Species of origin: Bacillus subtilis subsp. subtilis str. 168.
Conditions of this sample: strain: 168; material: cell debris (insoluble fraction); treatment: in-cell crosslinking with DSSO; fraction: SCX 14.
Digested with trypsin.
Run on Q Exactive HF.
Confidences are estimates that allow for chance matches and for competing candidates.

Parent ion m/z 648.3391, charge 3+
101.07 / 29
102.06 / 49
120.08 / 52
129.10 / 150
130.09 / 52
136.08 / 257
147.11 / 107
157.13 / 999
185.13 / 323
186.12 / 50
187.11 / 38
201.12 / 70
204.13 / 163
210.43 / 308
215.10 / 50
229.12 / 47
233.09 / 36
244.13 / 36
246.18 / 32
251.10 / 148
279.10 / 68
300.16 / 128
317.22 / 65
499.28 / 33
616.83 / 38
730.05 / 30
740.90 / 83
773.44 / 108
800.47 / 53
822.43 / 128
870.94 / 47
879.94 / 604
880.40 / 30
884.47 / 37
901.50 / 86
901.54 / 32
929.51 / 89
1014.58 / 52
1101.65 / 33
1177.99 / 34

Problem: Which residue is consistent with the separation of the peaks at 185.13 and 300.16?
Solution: Here the gap is 115.03, a match for aspartate (D) with its residue mass of 115.03.

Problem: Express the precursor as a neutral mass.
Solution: 1941.995 Da, which is the difference m/z − 1.00728 multiplied by 3.

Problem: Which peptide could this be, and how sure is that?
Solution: AIDYYSETVDKDILLGK
Estimated probability: 98%

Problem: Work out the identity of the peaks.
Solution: [(102.06, "immonium E"), (129.10, "y1-H2O"), (130.09, "y1-NH3"), (136.08, "immonium Y"), (147.11, "y1"), (157.13, "a2"), (185.13, "b2"), (186.12, "y2-H2O"), (187.11, "y2-NH3"), (201.12, "TV internal"), (204.13, "y2"), (215.10, "VD internal"), (229.12, "ID internal"), (233.09, "YS-H2O internal"), (244.13, "DK internal"), (251.10, "YS internal"), (279.10, "DY internal"), (300.16, "b3"), (317.22, "y3"), (740.90, "y13 2+"), (822.43, "y14 2+"), (870.94, "y15-H2O 2+"), (879.94, "y15 2+"), (901.54, "y8"), (1101.65, "y10")]

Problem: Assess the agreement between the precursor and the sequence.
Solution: The calculated m/z is 648.3385, so the error is +1.0 ppm.

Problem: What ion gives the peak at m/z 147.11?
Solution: The peak at m/z 147.11 is the ion y1, which here means the last residue (K), charge 1+.

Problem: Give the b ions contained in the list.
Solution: b2 and b3.

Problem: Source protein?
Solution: Methyl-accepting chemotaxis protein TlpB (tlpB, P39217), residues 73 to 89.